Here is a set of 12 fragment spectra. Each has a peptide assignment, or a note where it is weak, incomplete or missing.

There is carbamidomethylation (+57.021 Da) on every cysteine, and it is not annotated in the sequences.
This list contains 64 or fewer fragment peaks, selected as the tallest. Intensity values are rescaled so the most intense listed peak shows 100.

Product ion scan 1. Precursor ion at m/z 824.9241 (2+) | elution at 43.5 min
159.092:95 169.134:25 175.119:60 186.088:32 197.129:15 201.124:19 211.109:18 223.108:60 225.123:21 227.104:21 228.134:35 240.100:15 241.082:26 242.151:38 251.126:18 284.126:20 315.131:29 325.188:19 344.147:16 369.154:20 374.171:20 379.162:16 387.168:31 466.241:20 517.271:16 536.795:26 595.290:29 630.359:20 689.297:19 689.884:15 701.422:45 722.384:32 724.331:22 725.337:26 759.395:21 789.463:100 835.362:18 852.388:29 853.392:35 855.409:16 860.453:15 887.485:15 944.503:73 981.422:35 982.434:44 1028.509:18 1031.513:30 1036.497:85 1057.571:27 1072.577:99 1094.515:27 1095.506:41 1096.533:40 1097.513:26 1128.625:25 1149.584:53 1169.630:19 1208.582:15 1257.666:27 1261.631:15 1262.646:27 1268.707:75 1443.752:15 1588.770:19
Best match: EAWLLGQEPYLSSR (70%)
What each peak is:
159.092 95 W immonium
169.134 25 ?
175.119 60 y1
186.088 32 ?
197.129 15 ?
201.124 19 ?
211.109 18 ?
223.108 60 ?
225.123 21 ?
227.104 21 ?
228.134 35 ?
240.100 15 ?
241.082 26 ?
242.151 38 ?
251.126 18 ?
284.126 20 ?
315.131 29 ?
325.188 19 ?
344.147 16 ?
369.154 20 b3-H2O
374.171 20 ?
379.162 16 ?
387.168 31 b3
466.241 20 ?
517.271 16 ?
536.795 26 ?
595.290 29 ?
630.359 20 ?
689.297 19 ?
689.884 15 ?
701.422 45 ?
722.384 32 y6
724.331 22 ?
725.337 26 ?
759.395 21 ?
789.463 100 ?
835.362 18 ?
852.388 29 ?
853.392 35 ?
855.409 16 ?
860.453 15 ?
887.485 15 ?
944.503 73 ?
981.422 35 ?
982.434 44 ?
1028.509 18 ?
1031.513 30 ?
1036.497 85 y9
1057.571 27 ?
1072.577 99 ?
1094.515 27 ?
1095.506 41 ?
1096.533 40 ?
1097.513 26 ?
1128.625 25 ?
1149.584 53 y10
1169.630 19 ?
1208.582 15 ?
1257.666 27 ?
1261.631 15 ?
1262.646 27 ?
1268.707 75 ?
1443.752 15 ?
1588.770 19 ?

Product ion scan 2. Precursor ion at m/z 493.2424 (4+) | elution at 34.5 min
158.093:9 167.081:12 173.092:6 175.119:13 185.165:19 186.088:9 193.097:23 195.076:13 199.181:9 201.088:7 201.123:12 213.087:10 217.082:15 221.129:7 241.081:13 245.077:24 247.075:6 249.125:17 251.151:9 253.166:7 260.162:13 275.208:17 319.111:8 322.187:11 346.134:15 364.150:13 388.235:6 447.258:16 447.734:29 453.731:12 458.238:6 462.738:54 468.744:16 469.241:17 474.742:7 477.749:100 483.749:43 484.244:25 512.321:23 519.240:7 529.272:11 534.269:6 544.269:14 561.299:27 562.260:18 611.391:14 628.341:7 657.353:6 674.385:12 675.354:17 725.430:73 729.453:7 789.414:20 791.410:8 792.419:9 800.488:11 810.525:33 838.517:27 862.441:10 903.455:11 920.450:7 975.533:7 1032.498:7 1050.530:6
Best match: EEALHLIDEMDLNGDKK (90%)
What each peak is:
158.093 9 ?
167.081 12 ?
173.092 6 ?
175.119 13 ?
185.165 19 ?
186.088 9 ?
193.097 23 ?
195.076 13 ?
199.181 9 ?
201.088 7 ?
201.123 12 ?
213.087 10 ?
217.082 15 ?
221.129 7 ?
241.081 13 b2-H2O
245.077 24 ?
247.075 6 ?
249.125 17 ?
251.151 9 ?
253.166 7 ?
260.162 13 ?
275.208 17 y2
319.111 8 ?
322.187 11 ?
346.134 15 ?
364.150 13 ?
388.235 6 ?
447.258 16 y4
447.734 29 ?
453.731 12 ?
458.238 6 ?
462.738 54 ?
468.744 16 ?
469.241 17 ?
474.742 7 ?
477.749 100 ?
483.749 43 ?
484.244 25 ?
512.321 23 ?
519.240 7 ?
529.272 11 ?
534.269 6 ?
544.269 14 y5-NH3
561.299 27 y5
562.260 18 b5-H2O
611.391 14 ?
628.341 7 ?
657.353 6 y6-NH3
674.385 12 y6
675.354 17 b6-H2O
725.430 73 ?
729.453 7 ?
789.414 20 y7
791.410 8 ?
792.419 9 ?
800.488 11 ?
810.525 33 ?
838.517 27 ?
862.441 10 ?
903.455 11 b8-H2O
920.450 7 y8
975.533 7 ?
1032.498 7 b9-H2O
1050.530 6 ?

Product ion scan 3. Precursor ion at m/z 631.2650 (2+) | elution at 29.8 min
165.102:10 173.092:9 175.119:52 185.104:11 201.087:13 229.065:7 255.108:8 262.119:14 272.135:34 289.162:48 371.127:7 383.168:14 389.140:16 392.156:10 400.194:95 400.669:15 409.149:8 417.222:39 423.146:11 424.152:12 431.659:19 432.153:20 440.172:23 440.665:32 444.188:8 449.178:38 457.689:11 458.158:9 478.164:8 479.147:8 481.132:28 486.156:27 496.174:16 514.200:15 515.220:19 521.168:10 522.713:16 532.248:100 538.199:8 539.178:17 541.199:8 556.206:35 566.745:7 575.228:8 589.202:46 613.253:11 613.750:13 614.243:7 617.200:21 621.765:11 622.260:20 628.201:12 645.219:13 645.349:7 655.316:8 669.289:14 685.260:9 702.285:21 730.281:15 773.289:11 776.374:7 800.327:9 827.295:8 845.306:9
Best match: EAFNMIDQNR with an aluminium ion in place of three protons (+23.958 Da); the site is not settled (90%)
What each peak is:
165.102 10 ?
173.092 9 a2
175.119 52 y1
185.104 11 ?
201.087 13 b2
229.065 7 ?
255.108 8 ?
262.119 14 int FN
272.135 34 y2-NH3
289.162 48 y2
371.127 7 ?
383.168 14 ?
389.140 16 ?
392.156 10 y6-NH3(2+)
400.194 95 y3-NH3
400.669 15 y6(2+)
409.149 8 ?
417.222 39 y3
423.146 11 ?
424.152 12 ?
431.659 19 ?
432.153 20 ?
440.172 23 ?
440.665 32 ?
444.188 8 b4-H2O
449.178 38 y7-NH3(2+)
457.689 11 y7(2+)
458.158 9 ?
478.164 8 ?
479.147 8 ?
481.132 28 ?
486.156 27 ?
496.174 16 ?
514.200 15 ?
515.220 19 ?
521.168 10 ?
522.713 16 y8-NH3(2+)
532.248 100 ?
538.199 8 y4-H2O
539.178 17 y4-NH3
541.199 8 ?
556.206 35 y4
566.745 7 y9(2+)
575.228 8 b5-H2O
589.202 46 ?
613.253 11 ?
613.750 13 ?
614.243 7 ?
617.200 21 ?
621.765 11 ?
622.260 20 p-H2O(2+)
628.201 12 ?
645.219 13 ?
645.349 7 ?
655.316 8 ?
669.289 14 y5
685.260 9 ?
702.285 21 ?
730.281 15 ?
773.289 11 ?
776.374 7 ?
800.327 9 y6
827.295 8 b7-H2O
845.306 9 b7

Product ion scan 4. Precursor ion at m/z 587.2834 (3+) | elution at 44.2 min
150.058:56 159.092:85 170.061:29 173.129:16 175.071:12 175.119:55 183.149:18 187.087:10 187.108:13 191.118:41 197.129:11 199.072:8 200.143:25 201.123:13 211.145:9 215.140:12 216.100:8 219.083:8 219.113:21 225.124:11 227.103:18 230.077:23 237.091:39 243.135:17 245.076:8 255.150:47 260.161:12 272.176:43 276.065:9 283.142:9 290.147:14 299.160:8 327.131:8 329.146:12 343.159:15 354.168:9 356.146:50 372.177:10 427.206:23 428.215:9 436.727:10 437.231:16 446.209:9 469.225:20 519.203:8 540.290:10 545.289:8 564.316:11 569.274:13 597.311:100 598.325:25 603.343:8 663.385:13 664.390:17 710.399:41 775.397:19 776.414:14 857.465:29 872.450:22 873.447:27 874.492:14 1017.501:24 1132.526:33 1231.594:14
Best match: WLNDVDCFLGLHDR (90%)
What each peak is:
150.058 56 ?
159.092 85 W immonium
170.061 29 ?
173.129 16 ?
175.071 12 ?
175.119 55 y1
183.149 18 ?
187.087 10 ?
187.108 13 ?
191.118 41 ?
197.129 11 ?
199.072 8 ?
200.143 25 ?
201.123 13 ?
211.145 9 ?
215.140 12 ?
216.100 8 ?
219.083 8 ?
219.113 21 ?
225.124 11 ?
227.103 18 ?
230.077 23 ?
237.091 39 ?
243.135 17 ?
245.076 8 ?
255.150 47 ?
260.161 12 ?
272.176 43 a2
276.065 9 ?
283.142 9 ?
290.147 14 y2
299.160 8 y5(2+)
327.131 8 ?
329.146 12 int NDV
343.159 15 int LND
354.168 9 ?
356.146 50 ?
372.177 10 ?
427.206 23 y3
428.215 9 ?
436.727 10 ?
437.231 16 ?
446.209 9 ?
469.225 20 ?
519.203 8 ?
540.290 10 y4
545.289 8 ?
564.316 11 ?
569.274 13 ?
597.311 100 y5
598.325 25 ?
603.343 8 ?
663.385 13 ?
664.390 17 ?
710.399 41 y6
775.397 19 ?
776.414 14 ?
857.465 29 y7
872.450 22 ?
873.447 27 ?
874.492 14 ?
1017.501 24 y8
1132.526 33 y9
1231.594 14 y10

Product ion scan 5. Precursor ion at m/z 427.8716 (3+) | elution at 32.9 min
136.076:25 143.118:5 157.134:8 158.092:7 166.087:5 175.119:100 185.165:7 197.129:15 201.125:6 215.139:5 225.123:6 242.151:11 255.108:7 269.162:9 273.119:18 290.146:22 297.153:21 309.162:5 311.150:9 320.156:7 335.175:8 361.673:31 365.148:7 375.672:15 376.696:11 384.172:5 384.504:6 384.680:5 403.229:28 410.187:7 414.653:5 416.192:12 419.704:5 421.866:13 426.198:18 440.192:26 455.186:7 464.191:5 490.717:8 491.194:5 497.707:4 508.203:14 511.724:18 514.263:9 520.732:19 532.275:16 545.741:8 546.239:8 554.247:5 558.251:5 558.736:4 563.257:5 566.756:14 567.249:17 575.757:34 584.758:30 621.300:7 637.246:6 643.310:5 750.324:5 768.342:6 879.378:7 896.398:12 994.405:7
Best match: IQLVEEELDR plus a calcium ion in place of two protons (+37.947 Da), site not determined (90%)
What each peak is:
136.076 25 ?
143.118 5 ?
157.134 8 ?
158.092 7 y1-NH3
166.087 5 ?
175.119 100 y1
185.165 7 ?
197.129 15 ?
201.125 6 ?
215.139 5 ?
225.123 6 b2-NH3
242.151 11 b2
255.108 7 ?
269.162 9 ?
273.119 18 y2-NH3
290.146 22 y2
297.153 21 ?
309.162 5 ?
311.150 9 ?
320.156 7 ?
335.175 8 ?
361.673 31 ?
365.148 7 ?
375.672 15 ?
376.696 11 ?
384.172 5 ?
384.504 6 ?
384.680 5 ?
403.229 28 y3
410.187 7 ?
414.653 5 y6(2+)
416.192 12 ?
419.704 5 ?
421.866 13 p-H2O(3+)
426.198 18 ?
440.192 26 ?
455.186 7 y7-H2O(2+)
464.191 5 y7(2+)
490.717 8 ?
491.194 5 ?
497.707 4 ?
508.203 14 ?
511.724 18 y8-H2O(2+)
514.263 9 y4-H2O
520.732 19 y8(2+)
532.275 16 y4
545.741 8 ?
546.239 8 ?
554.247 5 ?
558.251 5 ?
558.736 4 ?
563.257 5 ?
566.756 14 ?
567.249 17 ?
575.757 34 y9-H2O(2+)
584.758 30 y9(2+)
621.300 7 b5
637.246 6 ?
643.310 5 y5-H2O
750.324 5 b6
768.342 6 ?
879.378 7 b7
896.398 12 ?
994.405 7 ?

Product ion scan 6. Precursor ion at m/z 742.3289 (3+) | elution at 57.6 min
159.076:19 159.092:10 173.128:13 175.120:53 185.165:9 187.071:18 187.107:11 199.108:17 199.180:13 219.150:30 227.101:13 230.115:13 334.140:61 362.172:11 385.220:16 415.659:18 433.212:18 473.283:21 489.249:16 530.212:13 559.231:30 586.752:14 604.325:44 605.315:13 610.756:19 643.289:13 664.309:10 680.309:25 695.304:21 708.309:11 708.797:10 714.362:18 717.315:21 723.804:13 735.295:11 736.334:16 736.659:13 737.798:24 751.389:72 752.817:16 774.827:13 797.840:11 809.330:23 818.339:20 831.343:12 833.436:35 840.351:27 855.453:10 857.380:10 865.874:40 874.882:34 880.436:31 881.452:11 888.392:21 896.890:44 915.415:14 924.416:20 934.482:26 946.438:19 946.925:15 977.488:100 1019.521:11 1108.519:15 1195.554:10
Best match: ADFVLMDTVSMPEFMANLR, carrying a calcium ion in place of two protons (+37.947 Da) at an undetermined site (90%)
What each peak is:
159.076 19 a2
159.092 10 ?
173.128 13 ?
175.120 53 y1
185.165 9 ?
187.071 18 b2
187.107 11 int VS
199.108 17 int PE-CO
199.180 13 ?
219.150 30 ?
227.101 13 int PE
230.115 13 ?
334.140 61 b3
362.172 11 int DFV
385.220 16 y3-NH3
415.659 18 ?
433.212 18 b4
473.283 21 y4
489.249 16 y8(2+)
530.212 13 ?
559.231 30 ?
586.752 14 ?
604.325 44 y5
605.315 13 ?
610.756 19 ?
643.289 13 ?
664.309 10 ?
680.309 25 y17(3+)
695.304 21 ?
708.309 11 ?
708.797 10 ?
714.362 18 ?
717.315 21 ?
723.804 13 ?
735.295 11 ?
736.334 16 p-H2O(3+)
736.659 13 p-NH3(3+)
737.798 24 ?
751.389 72 y6
752.817 16 ?
774.827 13 y13(2+)
797.840 11 ?
809.330 23 ?
818.339 20 ?
831.343 12 y14-H2O(2+)
833.436 35 ?
840.351 27 y14(2+)
855.453 10 ?
857.380 10 ?
865.874 40 ?
874.882 34 ?
880.436 31 y7
881.452 11 ?
888.392 21 y15-NH3(2+)
896.890 44 y15(2+)
915.415 14 ?
924.416 20 ?
934.482 26 ?
946.438 19 y16(2+)
946.925 15 ?
977.488 100 y8
1019.521 11 ?
1108.519 15 y9
1195.554 10 y10

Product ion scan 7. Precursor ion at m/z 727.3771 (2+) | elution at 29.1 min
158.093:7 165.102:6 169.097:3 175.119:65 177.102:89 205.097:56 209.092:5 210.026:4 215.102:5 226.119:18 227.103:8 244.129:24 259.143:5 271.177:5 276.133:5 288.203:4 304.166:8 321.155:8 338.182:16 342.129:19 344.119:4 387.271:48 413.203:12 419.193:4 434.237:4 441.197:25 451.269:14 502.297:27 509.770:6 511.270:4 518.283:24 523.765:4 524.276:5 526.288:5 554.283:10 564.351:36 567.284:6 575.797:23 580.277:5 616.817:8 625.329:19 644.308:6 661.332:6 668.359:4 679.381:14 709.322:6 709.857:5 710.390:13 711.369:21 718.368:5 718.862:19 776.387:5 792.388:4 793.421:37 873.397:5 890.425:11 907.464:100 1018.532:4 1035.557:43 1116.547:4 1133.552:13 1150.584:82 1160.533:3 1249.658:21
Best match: GFVDKNNDLLYR (99%)
What each peak is:
158.093 7 y1-NH3
165.102 6 ?
169.097 3 ?
175.119 65 y1
177.102 89 a2
205.097 56 b2
209.092 5 ?
210.026 4 ?
215.102 5 int VD
226.119 18 ?
227.103 8 ?
244.129 24 int DK
259.143 5 ?
271.177 5 ?
276.133 5 ?
288.203 4 ?
304.166 8 b3
321.155 8 y2-NH3
338.182 16 y2
342.129 19 ?
344.119 4 int NND
387.271 48 ?
413.203 12 ?
419.193 4 b4
434.237 4 y3-NH3
441.197 25 ?
451.269 14 y3
502.297 27 ?
509.770 6 y8-NH3(2+)
511.270 4 ?
518.283 24 y8(2+)
523.765 4 ?
524.276 5 ?
526.288 5 ?
554.283 10 ?
564.351 36 y4
567.284 6 y9-NH3(2+)
575.797 23 y9(2+)
580.277 5 ?
616.817 8 y10-NH3(2+)
625.329 19 y10(2+)
644.308 6 b6-NH3
661.332 6 b6
668.359 4 ?
679.381 14 y5
709.322 6 ?
709.857 5 ?
710.390 13 ?
711.369 21 ?
718.368 5 p-H2O(2+)
718.862 19 p-NH3(2+)
776.387 5 y6-NH3
792.388 4 ?
793.421 37 y6
873.397 5 ?
890.425 11 ?
907.464 100 y7
1018.532 4 y8-NH3
1035.557 43 y8
1116.547 4 ?
1133.552 13 y9-NH3
1150.584 82 y9
1160.533 3 ?
1249.658 21 y10

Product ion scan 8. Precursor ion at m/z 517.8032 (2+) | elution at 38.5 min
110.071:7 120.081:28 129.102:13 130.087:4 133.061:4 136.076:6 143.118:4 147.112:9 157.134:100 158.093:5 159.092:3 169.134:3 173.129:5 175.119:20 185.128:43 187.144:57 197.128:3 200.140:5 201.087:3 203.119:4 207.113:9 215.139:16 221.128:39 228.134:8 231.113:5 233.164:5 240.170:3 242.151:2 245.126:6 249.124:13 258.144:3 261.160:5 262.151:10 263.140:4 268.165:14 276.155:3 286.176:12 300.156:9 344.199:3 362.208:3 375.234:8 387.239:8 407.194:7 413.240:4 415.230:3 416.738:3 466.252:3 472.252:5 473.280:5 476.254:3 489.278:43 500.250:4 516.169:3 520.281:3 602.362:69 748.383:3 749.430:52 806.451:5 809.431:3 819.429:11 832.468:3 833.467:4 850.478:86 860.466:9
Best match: ALTFLNISR (99%)
What each peak is:
110.071 7 ?
120.081 28 F immonium
129.102 13 ?
130.087 4 ?
133.061 4 ?
136.076 6 ?
143.118 4 ?
147.112 9 ?
157.134 100 a2
158.093 5 y1-NH3
159.092 3 ?
169.134 3 ?
173.129 5 ?
175.119 20 y1
185.128 43 b2
187.144 57 int LT-CO
197.128 3 int LT-H2O
200.140 5 int LN-CO
201.087 3 ?
203.119 4 ?
207.113 9 ?
215.139 16 int LT
221.128 39 int TF-CO
228.134 8 int LN
231.113 5 int TF-H2O
233.164 5 int FL-CO
240.170 3 ?
242.151 2 ?
245.126 6 y2-NH3
249.124 13 int TF
258.144 3 ?
261.160 5 int FL
262.151 10 y2
263.140 4 ?
268.165 14 b3-H2O
276.155 3 ?
286.176 12 b3
300.156 9 ?
344.199 3 int LTF-H2O
362.208 3 int LTF
375.234 8 y3
387.239 8 ?
407.194 7 ?
413.240 4 ?
415.230 3 b4-H2O
416.738 3 y7-H2O(2+)
466.252 3 ?
472.252 5 y4-NH3
473.280 5 y8-H2O(2+)
476.254 3 int TFLN
489.278 43 y4
500.250 4 ?
516.169 3 ?
520.281 3 ?
602.362 69 y5
748.383 3 ?
749.430 52 y6
806.451 5 ?
809.431 3 ?
819.429 11 ?
832.468 3 y7-H2O
833.467 4 ?
850.478 86 y7
860.466 9 ?

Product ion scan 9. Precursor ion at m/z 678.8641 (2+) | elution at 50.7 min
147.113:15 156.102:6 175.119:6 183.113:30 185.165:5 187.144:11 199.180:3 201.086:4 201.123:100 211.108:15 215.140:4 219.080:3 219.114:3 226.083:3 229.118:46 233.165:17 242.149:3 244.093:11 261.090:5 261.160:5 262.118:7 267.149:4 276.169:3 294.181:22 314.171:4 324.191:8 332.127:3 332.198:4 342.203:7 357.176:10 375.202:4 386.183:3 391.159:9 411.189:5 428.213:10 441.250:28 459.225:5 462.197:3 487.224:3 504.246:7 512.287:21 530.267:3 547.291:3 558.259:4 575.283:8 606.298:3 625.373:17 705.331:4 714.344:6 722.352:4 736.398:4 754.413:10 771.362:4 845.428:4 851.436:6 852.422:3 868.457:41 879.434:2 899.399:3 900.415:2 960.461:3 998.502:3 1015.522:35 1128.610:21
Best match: EVLFNELAFFK (99%)
What each peak is:
147.113 15 y1
156.102 6 ?
175.119 6 ?
183.113 30 ?
185.165 5 ?
187.144 11 ?
199.180 3 ?
201.086 4 ?
201.123 100 a2
211.108 15 b2-H2O
215.140 4 ?
219.080 3 ?
219.114 3 int AF
226.083 3 int NE-H2O
229.118 46 b2
233.165 17 int LF-CO
242.149 3 ?
244.093 11 int NE
261.090 5 ?
261.160 5 int LF
262.118 7 int FN
267.149 4 ?
276.169 3 y2-H2O
294.181 22 y2
314.171 4 int ELA
324.191 8 b3-H2O
332.127 3 ?
332.198 4 int LAF
342.203 7 b3
357.176 10 int NEL
375.202 4 int LFN
386.183 3 ?
391.159 9 int FNE
411.189 5 ?
428.213 10 int NELA
441.250 28 y3
459.225 5 ?
462.197 3 ?
487.224 3 ?
504.246 7 int LFNE
512.287 21 y4
530.267 3 ?
547.291 3 ?
558.259 4 ?
575.283 8 ?
606.298 3 ?
625.373 17 y5
705.331 4 ?
714.344 6 b6-H2O
722.352 4 ?
736.398 4 y6-H2O
754.413 10 y6
771.362 4 ?
845.428 4 ?
851.436 6 y7-NH3
852.422 3 ?
868.457 41 y7
879.434 2 ?
899.399 3 ?
900.415 2 ?
960.461 3 ?
998.502 3 y8-NH3
1015.522 35 y8
1128.610 21 y9

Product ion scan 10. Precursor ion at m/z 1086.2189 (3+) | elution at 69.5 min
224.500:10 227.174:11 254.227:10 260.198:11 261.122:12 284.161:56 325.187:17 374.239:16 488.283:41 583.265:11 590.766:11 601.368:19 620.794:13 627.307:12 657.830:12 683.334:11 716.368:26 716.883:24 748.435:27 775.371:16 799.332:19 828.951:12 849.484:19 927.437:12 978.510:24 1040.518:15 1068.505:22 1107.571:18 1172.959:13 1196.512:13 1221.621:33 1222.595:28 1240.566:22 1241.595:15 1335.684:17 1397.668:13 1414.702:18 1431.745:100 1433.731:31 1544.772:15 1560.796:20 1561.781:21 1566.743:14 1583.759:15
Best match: TSLLDNMIGVGDMVLLEPLNEETFINNLK, carrying an aluminium ion in place of three protons (+23.958 Da) at an undetermined site (90%)
What each peak is:
224.500 10 ?
227.174 11 int LL
254.227 10 ?
260.198 11 y2
261.122 12 ?
284.161 56 b3-H2O
325.187 17 int PLN
374.239 16 y3
488.283 41 y4
583.265 11 ?
590.766 11 ?
601.368 19 y5
620.794 13 ?
627.307 12 ?
657.830 12 ?
683.334 11 ?
716.368 26 y12(2+)
716.883 24 ?
748.435 27 y6
775.371 16 ?
799.332 19 b7
828.951 12 ?
849.484 19 y7
927.437 12 ?
978.510 24 y8
1040.518 15 ?
1068.505 22 b10
1107.571 18 y9
1172.959 13 ?
1196.512 13 ?
1221.621 33 y10
1222.595 28 ?
1240.566 22 b12
1241.595 15 ?
1335.684 17 ?
1397.668 13 ?
1414.702 18 y12-NH3
1431.745 100 y12
1433.731 31 ?
1544.772 15 ?
1560.796 20 y13
1561.781 21 ?
1566.743 14 b15-NH3
1583.759 15 b15

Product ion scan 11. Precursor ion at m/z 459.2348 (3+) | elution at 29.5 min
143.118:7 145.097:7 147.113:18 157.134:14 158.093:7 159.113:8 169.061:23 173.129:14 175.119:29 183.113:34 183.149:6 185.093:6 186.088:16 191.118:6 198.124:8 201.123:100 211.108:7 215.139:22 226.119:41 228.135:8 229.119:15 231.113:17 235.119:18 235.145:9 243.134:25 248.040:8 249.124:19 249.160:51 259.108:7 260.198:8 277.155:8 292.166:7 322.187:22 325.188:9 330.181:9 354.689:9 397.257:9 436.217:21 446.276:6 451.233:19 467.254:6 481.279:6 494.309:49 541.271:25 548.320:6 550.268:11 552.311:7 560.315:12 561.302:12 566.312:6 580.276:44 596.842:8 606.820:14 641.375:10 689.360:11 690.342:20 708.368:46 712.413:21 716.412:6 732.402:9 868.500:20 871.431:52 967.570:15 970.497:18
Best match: YLEVYKEEFR (99%)
What each peak is:
143.118 7 ?
145.097 7 ?
147.113 18 ?
157.134 14 ?
158.093 7 y1-NH3
159.113 8 ?
169.061 23 ?
173.129 14 ?
175.119 29 y1
183.113 34 ?
183.149 6 ?
185.093 6 ?
186.088 16 ?
191.118 6 ?
198.124 8 ?
201.123 100 ?
211.108 7 ?
215.139 22 ?
226.119 41 y3(2+)
228.135 8 ?
229.119 15 ?
231.113 17 ?
235.119 18 ?
235.145 9 ?
243.134 25 ?
248.040 8 ?
249.124 19 ?
249.160 51 a2
259.108 7 ?
260.198 8 ?
277.155 8 b2
292.166 7 ?
322.187 22 y2
325.188 9 ?
330.181 9 ?
354.689 9 y5(2+)
397.257 9 ?
436.217 21 y6(2+)
446.276 6 ?
451.233 19 y3
467.254 6 ?
481.279 6 ?
494.309 49 ?
541.271 25 y8-H2O(2+)
548.320 6 ?
550.268 11 y8(2+)
552.311 7 ?
560.315 12 ?
561.302 12 ?
566.312 6 ?
580.276 44 y4
596.842 8 ?
606.820 14 y9(2+)
641.375 10 ?
689.360 11 ?
690.342 20 ?
708.368 46 y5
712.413 21 ?
716.412 6 ?
732.402 9 ?
868.500 20 ?
871.431 52 y6
967.570 15 ?
970.497 18 y7

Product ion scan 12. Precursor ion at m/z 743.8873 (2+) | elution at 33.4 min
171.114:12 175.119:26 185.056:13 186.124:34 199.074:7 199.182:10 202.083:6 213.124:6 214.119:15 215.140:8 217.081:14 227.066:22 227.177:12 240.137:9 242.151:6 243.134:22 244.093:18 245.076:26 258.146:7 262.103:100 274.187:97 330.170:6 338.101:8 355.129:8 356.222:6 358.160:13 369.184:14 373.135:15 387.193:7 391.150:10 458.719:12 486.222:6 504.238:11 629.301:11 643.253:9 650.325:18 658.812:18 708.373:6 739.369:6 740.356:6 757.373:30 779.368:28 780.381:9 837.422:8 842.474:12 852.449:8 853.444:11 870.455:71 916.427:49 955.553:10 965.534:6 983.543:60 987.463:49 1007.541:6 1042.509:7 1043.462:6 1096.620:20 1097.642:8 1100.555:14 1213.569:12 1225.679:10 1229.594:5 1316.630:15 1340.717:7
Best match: KLEEEQIILEDQ (98%)
What each peak is:
171.114 12 ?
175.119 26 ?
185.056 13 ?
186.124 34 ?
199.074 7 ?
199.182 10 ?
202.083 6 ?
213.124 6 ?
214.119 15 ?
215.140 8 ?
217.081 14 ?
227.066 22 ?
227.177 12 ?
240.137 9 ?
242.151 6 ?
243.134 22 ?
244.093 18 y2-H2O
245.076 26 y2-NH3
258.146 7 ?
262.103 100 y2
274.187 97 ?
330.170 6 ?
338.101 8 ?
355.129 8 ?
356.222 6 ?
358.160 13 int LED
369.184 14 ?
373.135 15 y3-H2O
387.193 7 ?
391.150 10 y3
458.719 12 ?
486.222 6 y4-H2O
504.238 11 y4
629.301 11 ?
643.253 9 ?
650.325 18 ?
658.812 18 ?
708.373 6 ?
739.369 6 b6-H2O
740.356 6 b6-NH3
757.373 30 b6
779.368 28 ?
780.381 9 ?
837.422 8 ?
842.474 12 ?
852.449 8 b7-H2O
853.444 11 b7-NH3
870.455 71 b7
916.427 49 ?
955.553 10 a8
965.534 6 b8-H2O
983.543 60 b8
987.463 49 ?
1007.541 6 ?
1042.509 7 ?
1043.462 6 ?
1096.620 20 b9
1097.642 8 ?
1100.555 14 ?
1213.569 12 ?
1225.679 10 b10
1229.594 5 ?
1316.630 15 ?
1340.717 7 b11

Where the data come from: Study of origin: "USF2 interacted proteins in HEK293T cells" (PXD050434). The sample was taken from Homo sapiens. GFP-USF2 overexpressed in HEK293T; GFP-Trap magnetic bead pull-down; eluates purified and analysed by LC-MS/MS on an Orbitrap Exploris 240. The peptides come from proteins digested with trypsin. MS2 spectra: HCD, acquired on Orbitrap Exploris 240.